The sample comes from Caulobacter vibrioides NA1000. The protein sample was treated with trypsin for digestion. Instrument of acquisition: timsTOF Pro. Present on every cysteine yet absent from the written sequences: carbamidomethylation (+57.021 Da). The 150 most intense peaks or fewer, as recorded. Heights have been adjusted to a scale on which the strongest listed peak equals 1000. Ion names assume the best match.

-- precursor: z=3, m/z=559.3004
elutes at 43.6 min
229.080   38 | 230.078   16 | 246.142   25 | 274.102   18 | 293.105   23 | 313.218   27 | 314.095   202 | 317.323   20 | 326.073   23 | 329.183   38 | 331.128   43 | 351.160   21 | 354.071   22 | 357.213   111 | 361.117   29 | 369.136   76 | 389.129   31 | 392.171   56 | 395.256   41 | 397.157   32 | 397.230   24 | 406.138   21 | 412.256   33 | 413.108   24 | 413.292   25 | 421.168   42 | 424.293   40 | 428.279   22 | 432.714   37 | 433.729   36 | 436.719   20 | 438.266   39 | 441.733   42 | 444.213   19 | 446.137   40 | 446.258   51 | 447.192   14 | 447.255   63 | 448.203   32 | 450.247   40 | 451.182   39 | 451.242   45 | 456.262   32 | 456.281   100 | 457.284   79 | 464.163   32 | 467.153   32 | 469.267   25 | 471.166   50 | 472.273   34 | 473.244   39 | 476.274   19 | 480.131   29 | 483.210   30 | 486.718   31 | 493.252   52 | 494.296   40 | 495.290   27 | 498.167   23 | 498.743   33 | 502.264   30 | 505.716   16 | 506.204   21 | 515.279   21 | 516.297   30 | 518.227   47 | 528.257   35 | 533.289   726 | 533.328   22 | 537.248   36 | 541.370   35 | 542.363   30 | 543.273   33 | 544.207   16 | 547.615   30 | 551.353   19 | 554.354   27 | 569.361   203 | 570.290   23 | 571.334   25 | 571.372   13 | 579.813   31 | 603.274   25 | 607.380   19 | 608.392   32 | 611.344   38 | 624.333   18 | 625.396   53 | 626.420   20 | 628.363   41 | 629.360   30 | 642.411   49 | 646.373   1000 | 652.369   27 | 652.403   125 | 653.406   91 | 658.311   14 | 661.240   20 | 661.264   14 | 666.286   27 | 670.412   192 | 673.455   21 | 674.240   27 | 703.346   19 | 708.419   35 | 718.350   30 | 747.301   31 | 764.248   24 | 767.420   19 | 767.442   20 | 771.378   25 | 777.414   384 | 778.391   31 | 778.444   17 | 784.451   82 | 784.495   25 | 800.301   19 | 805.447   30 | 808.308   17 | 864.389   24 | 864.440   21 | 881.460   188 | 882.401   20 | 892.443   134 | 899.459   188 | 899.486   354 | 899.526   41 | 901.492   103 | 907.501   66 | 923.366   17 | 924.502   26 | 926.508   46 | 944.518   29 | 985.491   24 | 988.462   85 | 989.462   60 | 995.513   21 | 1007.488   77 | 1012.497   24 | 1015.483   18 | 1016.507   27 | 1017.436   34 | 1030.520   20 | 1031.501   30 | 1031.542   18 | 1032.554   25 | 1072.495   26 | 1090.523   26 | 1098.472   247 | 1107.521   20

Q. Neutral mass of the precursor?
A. 1674.879 Da, obtained as 3 × (m/z − 1.00728).

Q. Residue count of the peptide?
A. 15 residues in total.

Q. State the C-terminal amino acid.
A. Lysine, symbol K.

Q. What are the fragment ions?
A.
mz,ion
446.26,y4+
533.29,y5+
646.37,y6+
777.41,y7+
892.44,y8+
1107.52,y10+
357.21,b3+
456.28,b4+
569.36,b5+
670.41,b6+
784.45,b7+
899.49,b8+
450.25,b8++
1030.52,b9+
515.28,y5-H2O+
628.36,y6-H2O+
988.46,y9-H2O+
1090.52,y10-NH3+
438.27,b4-H2O+
551.35,b5-H2O+
652.40,b6-H2O+
767.42,b7-NH3+
881.46,b8-H2O+
441.73,b8-NH3++
1012.50,b9-H2O+
541.37,a5+
230.08,internal ND
274.10,internal SDA
329.18,internal ITN
361.12,internal NDM
447.19,internal DMLS
653.41,b6-H2O+ iso1
989.46,y9-H2O+ iso1

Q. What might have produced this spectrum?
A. {"KLDVITNDMLSDALK": "confident"}

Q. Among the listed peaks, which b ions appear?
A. b3, b4, b5, b6, b7, b8 and b9.

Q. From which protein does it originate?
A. Fructose-1,6-bisphosphatase class 1 (fbp, Q9A8G9), residues 73 to 87.